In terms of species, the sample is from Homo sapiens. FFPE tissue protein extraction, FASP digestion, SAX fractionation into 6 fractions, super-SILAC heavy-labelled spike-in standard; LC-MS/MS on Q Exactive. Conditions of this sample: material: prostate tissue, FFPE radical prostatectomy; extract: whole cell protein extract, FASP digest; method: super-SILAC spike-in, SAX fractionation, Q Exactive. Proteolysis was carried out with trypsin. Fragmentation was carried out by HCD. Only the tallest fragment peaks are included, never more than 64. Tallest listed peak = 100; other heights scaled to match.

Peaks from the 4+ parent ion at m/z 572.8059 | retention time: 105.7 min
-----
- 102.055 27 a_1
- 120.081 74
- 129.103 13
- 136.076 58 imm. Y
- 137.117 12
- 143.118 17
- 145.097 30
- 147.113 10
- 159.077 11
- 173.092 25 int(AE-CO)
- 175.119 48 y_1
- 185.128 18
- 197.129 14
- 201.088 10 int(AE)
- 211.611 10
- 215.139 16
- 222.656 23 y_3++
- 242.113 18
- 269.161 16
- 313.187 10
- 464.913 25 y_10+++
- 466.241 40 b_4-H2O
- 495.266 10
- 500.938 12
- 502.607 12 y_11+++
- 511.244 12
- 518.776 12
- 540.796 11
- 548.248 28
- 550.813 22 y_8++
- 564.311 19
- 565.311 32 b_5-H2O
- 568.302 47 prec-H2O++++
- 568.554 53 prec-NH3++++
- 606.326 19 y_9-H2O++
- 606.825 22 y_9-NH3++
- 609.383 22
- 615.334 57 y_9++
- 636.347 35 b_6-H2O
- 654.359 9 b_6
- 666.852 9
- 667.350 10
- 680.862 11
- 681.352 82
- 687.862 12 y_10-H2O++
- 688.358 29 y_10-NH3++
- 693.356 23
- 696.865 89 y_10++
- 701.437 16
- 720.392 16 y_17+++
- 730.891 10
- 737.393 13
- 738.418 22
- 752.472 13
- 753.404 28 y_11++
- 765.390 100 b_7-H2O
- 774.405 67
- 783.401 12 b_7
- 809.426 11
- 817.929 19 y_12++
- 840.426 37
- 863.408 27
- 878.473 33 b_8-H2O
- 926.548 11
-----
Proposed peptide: EPTRVAELYEEELRELRR [very likely]
Molecular formula: C98H162N30O33 | Calculated mass: 2287.1921 Da | Precursor error: +1.1 ppm | Species: Homo sapiens